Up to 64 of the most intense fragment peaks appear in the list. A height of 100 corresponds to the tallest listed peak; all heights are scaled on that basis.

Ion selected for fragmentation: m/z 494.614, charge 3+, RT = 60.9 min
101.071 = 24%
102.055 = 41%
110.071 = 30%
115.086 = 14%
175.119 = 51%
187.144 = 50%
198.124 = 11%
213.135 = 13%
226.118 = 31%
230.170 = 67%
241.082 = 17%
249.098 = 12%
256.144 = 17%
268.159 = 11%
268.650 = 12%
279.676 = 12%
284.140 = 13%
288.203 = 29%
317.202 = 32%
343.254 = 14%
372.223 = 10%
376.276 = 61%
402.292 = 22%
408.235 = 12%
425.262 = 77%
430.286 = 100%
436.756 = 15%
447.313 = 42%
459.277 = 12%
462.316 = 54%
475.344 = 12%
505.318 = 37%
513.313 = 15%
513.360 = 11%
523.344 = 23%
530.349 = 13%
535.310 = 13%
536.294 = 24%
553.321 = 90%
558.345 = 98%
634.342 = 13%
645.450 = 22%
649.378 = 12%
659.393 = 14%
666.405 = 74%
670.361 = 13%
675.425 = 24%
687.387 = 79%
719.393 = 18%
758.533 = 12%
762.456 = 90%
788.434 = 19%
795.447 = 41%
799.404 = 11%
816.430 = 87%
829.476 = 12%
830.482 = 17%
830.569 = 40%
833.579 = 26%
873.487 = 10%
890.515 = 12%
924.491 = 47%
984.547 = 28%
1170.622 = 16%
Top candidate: (tmt)-SIQEELQHLR
Confidence in the match: very strong, 99%
Alternative assignments: none
Formula: C61[13C]4H109N18[15N]O20; Matched intensity: 58%; Bond coverage: 9 of 9; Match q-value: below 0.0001; From protein: Plectin (PYGM, A0ABI7VTX6); Protein positions: 1803-1812; Species: Felis catus; Order not shown by the fragments: none
Annotation:
mz,ion
430.29,b2
558.35,b3
553.32,y4
816.43,b5
687.39,b4
425.26,y3
666.41,y5
230.17,intact tag
175.12,y1
924.49,y7
102.06,imm. E
795.45,y6
317.20,b1
110.07,imm. H
288.20,y2
101.07,imm. Q
536.29,y4-NH3
402.29,a2
788.43,a5
659.39,a4
213.14,y3++
530.35,a3
670.36,b4-NH3
535.31,y4-H2O
649.38,y5-NH3
408.24,y3-NH3
268.65,y4-NH3++
799.40,b5-NH3

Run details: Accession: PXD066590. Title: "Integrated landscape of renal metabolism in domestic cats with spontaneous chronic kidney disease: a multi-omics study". The origin of the sample is Felis catus. Conditions of this sample: material: kidney medulla. The digest was prepared with trypsin. The peptides were measured on Orbitrap Fusion Lumos.